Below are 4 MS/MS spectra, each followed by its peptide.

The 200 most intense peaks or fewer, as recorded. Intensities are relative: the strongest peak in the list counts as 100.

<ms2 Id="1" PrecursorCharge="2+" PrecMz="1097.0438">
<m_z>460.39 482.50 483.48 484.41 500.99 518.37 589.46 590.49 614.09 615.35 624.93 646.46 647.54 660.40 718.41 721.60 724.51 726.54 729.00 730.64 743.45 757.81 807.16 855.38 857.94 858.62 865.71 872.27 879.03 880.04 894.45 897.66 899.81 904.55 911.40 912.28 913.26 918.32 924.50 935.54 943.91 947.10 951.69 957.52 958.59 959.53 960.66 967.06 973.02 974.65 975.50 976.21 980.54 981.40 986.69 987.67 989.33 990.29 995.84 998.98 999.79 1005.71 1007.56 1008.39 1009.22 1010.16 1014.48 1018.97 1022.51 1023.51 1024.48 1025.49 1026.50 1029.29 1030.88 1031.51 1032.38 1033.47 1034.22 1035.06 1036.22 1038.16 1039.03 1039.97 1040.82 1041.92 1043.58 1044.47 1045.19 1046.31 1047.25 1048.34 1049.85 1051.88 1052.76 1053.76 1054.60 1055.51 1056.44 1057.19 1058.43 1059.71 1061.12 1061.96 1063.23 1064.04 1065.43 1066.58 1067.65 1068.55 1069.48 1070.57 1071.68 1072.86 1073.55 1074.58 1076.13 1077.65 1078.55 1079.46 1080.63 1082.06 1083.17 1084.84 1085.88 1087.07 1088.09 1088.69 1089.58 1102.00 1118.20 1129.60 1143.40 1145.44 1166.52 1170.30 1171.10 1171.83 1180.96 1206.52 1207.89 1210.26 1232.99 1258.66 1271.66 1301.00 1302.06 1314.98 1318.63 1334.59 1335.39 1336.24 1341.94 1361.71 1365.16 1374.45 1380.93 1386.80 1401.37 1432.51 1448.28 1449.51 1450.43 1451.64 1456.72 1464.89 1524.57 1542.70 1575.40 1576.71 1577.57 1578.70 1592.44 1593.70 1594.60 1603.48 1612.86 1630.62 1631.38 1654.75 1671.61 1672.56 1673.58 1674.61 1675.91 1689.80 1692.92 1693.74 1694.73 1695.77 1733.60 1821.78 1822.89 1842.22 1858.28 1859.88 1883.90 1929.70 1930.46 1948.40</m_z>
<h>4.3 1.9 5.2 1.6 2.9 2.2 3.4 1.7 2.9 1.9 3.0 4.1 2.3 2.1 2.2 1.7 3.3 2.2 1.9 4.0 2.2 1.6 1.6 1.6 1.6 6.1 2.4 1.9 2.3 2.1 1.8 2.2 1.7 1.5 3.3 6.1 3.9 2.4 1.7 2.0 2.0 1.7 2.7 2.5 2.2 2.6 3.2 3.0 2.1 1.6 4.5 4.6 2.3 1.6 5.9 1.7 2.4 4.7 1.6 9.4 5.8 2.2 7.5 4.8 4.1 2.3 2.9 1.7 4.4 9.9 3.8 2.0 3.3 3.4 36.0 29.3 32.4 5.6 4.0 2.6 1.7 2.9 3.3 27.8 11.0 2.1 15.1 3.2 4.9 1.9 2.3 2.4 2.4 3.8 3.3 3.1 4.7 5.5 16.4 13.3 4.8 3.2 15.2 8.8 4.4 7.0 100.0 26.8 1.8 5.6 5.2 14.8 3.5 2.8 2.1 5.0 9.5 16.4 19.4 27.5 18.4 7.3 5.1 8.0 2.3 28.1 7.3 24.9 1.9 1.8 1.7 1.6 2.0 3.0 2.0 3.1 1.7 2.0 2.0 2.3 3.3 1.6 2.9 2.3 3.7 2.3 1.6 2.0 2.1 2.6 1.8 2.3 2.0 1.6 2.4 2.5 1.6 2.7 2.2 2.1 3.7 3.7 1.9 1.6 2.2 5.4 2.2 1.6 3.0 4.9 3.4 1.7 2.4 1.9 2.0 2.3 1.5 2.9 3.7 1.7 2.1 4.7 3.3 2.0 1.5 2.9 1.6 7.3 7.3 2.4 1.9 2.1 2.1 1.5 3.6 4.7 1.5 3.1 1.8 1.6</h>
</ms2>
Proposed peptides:
1. DQKKTQEQLASEM(ox)AELTAR, 99%
Annotated peaks: 460.39 is y4, 589.46 is y5, 660.40 is y6, 1023.51 is y9, 1693.74 is y15, 1039.97 is y18²⁺, 1386.80 is b12, 1318.63 is y12-NH3, 1030.88 is y18-H2O²⁺, 590.49 is y5 isotope, 1024.48 is y9 isotope, 1694.73 is y15 isotope

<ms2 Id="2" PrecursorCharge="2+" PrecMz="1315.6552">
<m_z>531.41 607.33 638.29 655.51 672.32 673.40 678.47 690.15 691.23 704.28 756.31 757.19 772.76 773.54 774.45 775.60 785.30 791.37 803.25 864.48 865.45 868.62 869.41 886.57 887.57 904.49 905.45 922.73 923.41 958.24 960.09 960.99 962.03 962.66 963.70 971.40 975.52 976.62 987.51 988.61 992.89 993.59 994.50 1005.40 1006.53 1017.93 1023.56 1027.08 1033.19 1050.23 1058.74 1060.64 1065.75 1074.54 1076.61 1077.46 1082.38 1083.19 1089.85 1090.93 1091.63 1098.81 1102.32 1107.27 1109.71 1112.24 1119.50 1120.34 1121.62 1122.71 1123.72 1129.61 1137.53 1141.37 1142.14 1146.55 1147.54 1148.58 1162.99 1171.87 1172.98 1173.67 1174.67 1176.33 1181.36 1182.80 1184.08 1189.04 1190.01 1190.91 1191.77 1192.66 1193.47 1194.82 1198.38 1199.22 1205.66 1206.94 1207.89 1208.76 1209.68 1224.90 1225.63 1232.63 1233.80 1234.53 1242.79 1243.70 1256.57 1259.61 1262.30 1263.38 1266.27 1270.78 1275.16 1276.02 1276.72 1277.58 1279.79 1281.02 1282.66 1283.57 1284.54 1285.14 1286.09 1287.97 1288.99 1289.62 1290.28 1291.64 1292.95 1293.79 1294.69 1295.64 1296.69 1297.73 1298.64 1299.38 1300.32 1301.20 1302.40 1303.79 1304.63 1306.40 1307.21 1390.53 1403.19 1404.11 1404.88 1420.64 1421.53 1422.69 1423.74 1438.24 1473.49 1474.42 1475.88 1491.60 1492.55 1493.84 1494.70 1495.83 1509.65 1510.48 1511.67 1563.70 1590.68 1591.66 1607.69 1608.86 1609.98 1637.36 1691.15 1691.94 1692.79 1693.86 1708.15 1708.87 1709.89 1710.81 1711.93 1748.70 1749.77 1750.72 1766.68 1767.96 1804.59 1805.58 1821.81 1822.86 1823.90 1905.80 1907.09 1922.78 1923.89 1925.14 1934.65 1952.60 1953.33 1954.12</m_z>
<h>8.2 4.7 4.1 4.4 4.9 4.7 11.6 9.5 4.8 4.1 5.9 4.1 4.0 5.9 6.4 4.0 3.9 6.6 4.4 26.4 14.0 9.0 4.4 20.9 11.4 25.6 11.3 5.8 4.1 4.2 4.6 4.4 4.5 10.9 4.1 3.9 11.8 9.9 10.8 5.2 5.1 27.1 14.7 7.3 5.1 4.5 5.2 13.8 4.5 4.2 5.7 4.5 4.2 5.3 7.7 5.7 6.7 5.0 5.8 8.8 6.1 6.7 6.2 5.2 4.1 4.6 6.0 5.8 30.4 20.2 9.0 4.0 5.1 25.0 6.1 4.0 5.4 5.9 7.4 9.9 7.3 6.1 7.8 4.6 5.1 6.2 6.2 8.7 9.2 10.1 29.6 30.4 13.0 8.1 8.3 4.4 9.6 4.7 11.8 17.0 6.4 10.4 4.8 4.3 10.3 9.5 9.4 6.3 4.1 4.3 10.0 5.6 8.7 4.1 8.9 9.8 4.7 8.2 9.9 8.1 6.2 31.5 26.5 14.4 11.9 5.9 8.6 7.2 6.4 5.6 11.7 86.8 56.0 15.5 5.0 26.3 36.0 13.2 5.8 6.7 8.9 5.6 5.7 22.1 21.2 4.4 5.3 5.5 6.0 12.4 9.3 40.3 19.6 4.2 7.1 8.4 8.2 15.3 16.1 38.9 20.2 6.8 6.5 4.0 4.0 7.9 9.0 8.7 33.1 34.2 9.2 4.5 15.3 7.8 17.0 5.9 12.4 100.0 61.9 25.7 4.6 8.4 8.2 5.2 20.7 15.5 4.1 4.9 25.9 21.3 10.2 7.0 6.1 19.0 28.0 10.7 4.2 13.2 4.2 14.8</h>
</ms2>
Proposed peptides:
1. TFTTQETITNAETAKEWFLEAAK, 99%
Annotated peaks: 531.41 is y5, 678.47 is y6, 864.48 is y7, 993.59 is y8, 1121.62 is y9, 1192.66 is y10, 1293.79 is y11, 1422.69 is y12, 1493.84 is y13, 1607.69 is y14, 1708.87 is y15, 1821.81 is y16, 1141.37 is y20²⁺, 1191.77 is y21²⁺, 1023.56 is b9, 1137.53 is b10, 1208.76 is b11, 1509.65 is b14, 1766.68 is b16, 975.52 is y8-H2O, 1174.67 is y10-H2O, 1276.72 is y11-NH3, 791.37 is b7-H2O, 904.49 is b8-H2O, 1119.50 is b10-H2O, 1420.64 is b13-H2O, 865.45 is y7 isotope, 994.50 is y8 isotope, 1122.71 is y9 isotope, 1193.47 is y10 isotope, 1209.68 is b11 isotope, 1294.69 is y11 isotope, 1421.53 is b13-H2O isotope, 1423.74 is y12 isotope, 1494.70 is y13 isotope, 1510.48 is b14 isotope, 1608.86 is y14 isotope, 1709.89 is y15 isotope, 1822.86 is y16 isotope

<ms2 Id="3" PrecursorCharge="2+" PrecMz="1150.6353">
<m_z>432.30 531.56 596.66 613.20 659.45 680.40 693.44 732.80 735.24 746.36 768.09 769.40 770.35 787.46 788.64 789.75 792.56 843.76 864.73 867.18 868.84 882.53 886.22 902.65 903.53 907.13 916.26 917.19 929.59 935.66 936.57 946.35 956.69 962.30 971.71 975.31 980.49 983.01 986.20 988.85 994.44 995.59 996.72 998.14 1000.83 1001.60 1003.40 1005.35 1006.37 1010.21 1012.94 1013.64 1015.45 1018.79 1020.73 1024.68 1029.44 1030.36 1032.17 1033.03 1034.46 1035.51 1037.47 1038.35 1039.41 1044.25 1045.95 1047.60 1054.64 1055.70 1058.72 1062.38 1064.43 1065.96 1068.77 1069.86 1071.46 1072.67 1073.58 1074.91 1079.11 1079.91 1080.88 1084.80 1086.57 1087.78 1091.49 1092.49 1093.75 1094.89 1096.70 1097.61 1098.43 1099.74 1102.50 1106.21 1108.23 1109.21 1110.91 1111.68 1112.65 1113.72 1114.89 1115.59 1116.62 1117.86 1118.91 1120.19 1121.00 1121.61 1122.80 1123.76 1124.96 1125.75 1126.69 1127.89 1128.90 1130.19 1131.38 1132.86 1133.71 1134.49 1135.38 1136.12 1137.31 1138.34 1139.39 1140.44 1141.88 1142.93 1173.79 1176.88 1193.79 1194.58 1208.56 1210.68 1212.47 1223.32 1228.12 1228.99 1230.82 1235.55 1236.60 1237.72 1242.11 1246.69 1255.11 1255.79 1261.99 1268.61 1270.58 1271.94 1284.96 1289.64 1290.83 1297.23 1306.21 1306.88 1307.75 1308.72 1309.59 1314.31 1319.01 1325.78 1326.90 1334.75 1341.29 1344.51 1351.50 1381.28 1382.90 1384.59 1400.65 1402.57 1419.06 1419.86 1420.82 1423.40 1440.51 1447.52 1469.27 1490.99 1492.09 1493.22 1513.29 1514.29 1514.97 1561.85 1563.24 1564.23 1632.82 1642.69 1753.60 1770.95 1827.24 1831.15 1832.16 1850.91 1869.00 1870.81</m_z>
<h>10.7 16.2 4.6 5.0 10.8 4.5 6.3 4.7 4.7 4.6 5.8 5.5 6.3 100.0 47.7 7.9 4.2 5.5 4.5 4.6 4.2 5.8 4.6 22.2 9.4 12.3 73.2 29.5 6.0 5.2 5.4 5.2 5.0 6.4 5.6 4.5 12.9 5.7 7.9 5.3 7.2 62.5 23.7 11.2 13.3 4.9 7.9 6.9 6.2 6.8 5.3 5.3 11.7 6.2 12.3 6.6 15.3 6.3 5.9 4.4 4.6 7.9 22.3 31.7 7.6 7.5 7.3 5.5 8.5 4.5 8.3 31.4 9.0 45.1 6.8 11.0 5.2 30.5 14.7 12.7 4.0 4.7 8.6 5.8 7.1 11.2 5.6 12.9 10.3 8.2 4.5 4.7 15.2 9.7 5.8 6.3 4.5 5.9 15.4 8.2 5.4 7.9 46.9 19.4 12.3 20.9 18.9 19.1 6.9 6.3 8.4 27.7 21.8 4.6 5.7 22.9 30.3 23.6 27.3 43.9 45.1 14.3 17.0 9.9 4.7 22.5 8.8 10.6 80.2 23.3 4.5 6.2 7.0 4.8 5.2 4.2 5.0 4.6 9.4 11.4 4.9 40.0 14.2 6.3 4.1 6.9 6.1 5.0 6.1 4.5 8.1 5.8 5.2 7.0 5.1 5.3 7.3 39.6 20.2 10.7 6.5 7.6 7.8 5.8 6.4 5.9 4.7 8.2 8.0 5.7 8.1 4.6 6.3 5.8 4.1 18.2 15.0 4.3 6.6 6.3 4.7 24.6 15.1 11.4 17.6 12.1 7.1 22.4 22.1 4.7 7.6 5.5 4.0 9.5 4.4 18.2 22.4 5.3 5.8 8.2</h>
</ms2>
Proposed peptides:
1. IINEPTAAAIAYGLDKKVGAER, 99%
Annotated peaks: 432.30 is y4, 531.56 is y5, 659.45 is y6, 787.46 is y7, 902.65 is y8, 1015.45 is y9, 1072.67 is y10, 1235.55 is y11, 1306.88 is y12, 1419.86 is y13, 1490.99 is y14, 1561.85 is y15, 1831.15 is y18, 916.26 is y18²⁺, 1869.00 is b18, 792.56 is b8-H2O, 1047.60 is b11-H2O, 1210.68 is b12-H2O, 1141.88 is parent-H2O²⁺, 788.64 is y7 isotope, 903.53 is y8 isotope, 1073.58 is y10 isotope, 1236.60 is y11 isotope, 1307.75 is y12 isotope, 1420.82 is y13 isotope, 1492.09 is y14 isotope, 1832.16 is y18 isotope

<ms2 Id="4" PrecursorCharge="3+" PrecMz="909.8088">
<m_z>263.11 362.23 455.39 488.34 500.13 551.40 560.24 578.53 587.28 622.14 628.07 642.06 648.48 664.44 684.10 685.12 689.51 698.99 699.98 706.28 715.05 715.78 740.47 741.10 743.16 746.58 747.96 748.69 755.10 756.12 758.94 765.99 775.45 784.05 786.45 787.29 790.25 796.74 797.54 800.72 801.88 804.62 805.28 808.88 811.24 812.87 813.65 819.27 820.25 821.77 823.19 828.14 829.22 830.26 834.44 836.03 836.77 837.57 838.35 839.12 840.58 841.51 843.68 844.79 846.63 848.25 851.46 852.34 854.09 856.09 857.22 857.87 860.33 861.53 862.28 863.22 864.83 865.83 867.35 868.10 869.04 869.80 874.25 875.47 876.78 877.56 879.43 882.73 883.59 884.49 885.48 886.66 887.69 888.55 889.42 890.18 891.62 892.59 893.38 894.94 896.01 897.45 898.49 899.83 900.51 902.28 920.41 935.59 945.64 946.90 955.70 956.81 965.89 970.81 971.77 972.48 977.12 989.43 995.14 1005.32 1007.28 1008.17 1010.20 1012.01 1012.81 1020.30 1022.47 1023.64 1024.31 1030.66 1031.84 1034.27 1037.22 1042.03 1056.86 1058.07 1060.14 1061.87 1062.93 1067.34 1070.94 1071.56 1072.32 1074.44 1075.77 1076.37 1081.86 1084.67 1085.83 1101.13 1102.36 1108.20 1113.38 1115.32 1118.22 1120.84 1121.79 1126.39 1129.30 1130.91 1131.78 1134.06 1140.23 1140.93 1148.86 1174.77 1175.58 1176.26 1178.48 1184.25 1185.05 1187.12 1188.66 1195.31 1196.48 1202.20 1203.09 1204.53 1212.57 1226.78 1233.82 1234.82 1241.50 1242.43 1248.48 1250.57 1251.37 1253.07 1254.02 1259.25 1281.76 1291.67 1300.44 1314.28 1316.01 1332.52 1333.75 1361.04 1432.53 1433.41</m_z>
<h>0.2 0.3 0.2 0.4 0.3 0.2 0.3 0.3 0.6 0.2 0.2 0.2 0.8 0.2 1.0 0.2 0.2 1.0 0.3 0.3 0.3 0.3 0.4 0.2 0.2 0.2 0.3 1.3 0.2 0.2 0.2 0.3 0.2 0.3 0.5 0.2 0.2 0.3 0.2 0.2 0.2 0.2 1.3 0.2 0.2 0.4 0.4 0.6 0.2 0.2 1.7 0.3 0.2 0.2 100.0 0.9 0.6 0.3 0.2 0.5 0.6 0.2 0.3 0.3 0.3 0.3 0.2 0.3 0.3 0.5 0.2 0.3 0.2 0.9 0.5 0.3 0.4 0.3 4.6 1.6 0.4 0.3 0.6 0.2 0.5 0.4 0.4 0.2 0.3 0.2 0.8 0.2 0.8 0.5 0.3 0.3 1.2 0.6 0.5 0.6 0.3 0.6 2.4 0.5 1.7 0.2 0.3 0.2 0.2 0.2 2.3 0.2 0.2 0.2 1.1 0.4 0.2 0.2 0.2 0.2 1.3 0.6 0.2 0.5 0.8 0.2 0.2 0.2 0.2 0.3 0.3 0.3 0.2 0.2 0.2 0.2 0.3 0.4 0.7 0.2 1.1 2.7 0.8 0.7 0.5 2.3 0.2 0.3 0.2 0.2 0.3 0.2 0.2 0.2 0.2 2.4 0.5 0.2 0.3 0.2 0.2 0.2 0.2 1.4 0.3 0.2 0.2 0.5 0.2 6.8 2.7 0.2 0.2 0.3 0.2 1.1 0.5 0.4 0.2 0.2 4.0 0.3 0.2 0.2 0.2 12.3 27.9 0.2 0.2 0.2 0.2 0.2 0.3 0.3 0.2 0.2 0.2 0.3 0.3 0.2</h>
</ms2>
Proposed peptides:
1. GAVPYVQAFDSLLANPVAEYLKM(ox)SK, 90%
Annotated peaks: 1120.84 is y20²⁺, 1250.57 is y22²⁺, 834.44 is y22³⁺, 867.35 is y23³⁺

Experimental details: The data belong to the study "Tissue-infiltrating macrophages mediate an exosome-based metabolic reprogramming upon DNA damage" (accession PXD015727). Sample source (organism): Mus musculus. Digestion was done with trypsin. MS instrument: LTQ Orbitrap. Fragment m/z values are accurate only to about 0.5.